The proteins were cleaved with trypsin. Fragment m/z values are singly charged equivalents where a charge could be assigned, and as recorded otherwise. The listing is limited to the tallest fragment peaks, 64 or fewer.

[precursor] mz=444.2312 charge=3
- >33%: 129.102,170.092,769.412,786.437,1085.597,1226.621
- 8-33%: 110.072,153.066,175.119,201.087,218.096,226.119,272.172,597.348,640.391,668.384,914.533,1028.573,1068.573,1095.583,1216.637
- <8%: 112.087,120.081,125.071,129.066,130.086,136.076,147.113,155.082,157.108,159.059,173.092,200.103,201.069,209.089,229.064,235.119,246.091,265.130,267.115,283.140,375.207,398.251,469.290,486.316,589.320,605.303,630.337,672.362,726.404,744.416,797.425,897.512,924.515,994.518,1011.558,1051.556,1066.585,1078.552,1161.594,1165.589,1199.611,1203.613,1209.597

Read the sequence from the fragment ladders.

With a charge of 3+, the precursor at m/z 444.2312 amounts to 1329.672 Da as a neutral molecule.

From the C-terminus, the y series, with water plus one proton (19.018) as its origin:
y1 175.119: +156.101 = R
y2 272.172: +97.053 = P
y ion 786.437: +514.265 = an unassigned stretch
y ion 914.533: +128.096 = K
y ion 1028.573: +114.040 = N
y ion 1085.597: +57.024 = G
y ion 1216.637: +131.040 = M
Going from the last y ion to the whole peptide (MH+): 114.04 = N

From these steps alone: NMGNK(514.265 Da)PR.

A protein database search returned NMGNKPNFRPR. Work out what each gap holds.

PNFR accounts for the 514.265 gap (calc. 514.265).
The peptide's calculated mass is 1329.672 Da.

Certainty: 0.99
Ions assigned: immonium R-17 at 112.087, immonium F at 120.081, y1-18 at 157.108, y1 at 175.119, a2 at 218.096, b2-17 at 229.064, b2 at 246.091, y2 at 272.172, y5-17 at 672.362, y6-17 at 769.412, y6 at 786.437, y7-17 at 897.512, y7 at 914.533, y8-17 at 1011.558, y8 at 1028.573, y9-17 at 1068.573, y9 at 1085.597, y10-17 at 1199.611, y10 at 1216.637